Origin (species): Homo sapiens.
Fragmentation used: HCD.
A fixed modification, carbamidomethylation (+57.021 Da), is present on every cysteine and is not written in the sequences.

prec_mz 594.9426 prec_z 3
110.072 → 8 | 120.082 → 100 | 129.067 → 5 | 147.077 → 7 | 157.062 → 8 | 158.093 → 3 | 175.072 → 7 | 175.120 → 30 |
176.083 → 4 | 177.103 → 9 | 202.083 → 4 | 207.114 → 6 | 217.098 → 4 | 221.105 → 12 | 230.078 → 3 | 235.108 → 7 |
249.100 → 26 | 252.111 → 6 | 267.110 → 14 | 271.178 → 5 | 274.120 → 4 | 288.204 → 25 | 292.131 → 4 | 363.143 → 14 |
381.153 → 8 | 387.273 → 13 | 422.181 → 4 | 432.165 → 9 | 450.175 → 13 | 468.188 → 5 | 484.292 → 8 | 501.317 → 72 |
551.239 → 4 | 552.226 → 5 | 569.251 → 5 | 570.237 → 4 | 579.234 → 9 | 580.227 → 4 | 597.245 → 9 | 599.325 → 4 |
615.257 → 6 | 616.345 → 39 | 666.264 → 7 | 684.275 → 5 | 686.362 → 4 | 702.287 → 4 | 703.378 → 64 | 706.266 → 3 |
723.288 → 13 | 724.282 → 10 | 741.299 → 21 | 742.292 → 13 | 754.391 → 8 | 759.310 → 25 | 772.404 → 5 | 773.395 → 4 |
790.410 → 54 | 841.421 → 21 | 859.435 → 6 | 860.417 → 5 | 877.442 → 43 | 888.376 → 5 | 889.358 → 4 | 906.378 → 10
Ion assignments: 110.072 imm H, 120.082 imm F, 147.077 int(SS-CO), 157.062 int(SS-H2O), 158.093 y(1)-NH3, 175.072 int(SS), 175.120 y(1), 202.083 int(NS), 207.114 int(SF-CO), 217.098 int(SF-H2O), 230.078 int(DN), 235.108 int(SF), 249.100 b(2)-H2O, 252.111 int(HN), 267.110 b(2), 271.178 y(2)-NH3, 274.120 int(FSG-H2O), 288.204 y(2), 292.131 int(FSG), 363.143 b(3)-H2O, 381.153 b(3), 387.273 y(3), 450.175 b(4)-H2O, 468.188 b(4), 484.292 y(4)-NH3, 501.317 y(4), 597.245 b(5)-H2O, 615.257 b(5), 616.345 y(5), 684.275 b(6)-H2O, 702.287 b(6), 703.378 y(6), 741.299 b(7)-H2O, 759.310 b(7), 772.404 y(7)-H2O, 790.410 y(7), 859.435 y(8)-H2O, 860.417 y(8)-NH3, 877.442 y(8), 888.376 b(8)-H2O, 889.358 b(8)-NH3, 906.378 b(8)
Possible peptides:
#1 Q[+0.9840]HNSFSGFSSSDNVLR - 98%
Modified residues: deamidation on Q1 | Formula: C75H111N23O28 | Mass error: +5.1 ppm | Explained intensity: 82% | Protein match: Raftlin-2 (RFTN2, Q52LD8) | Position in protein: 467-482 | Taxon: Homo sapiens | Neutral mass: 1781.806 Da | Order not shown by the fragments: Q1-H2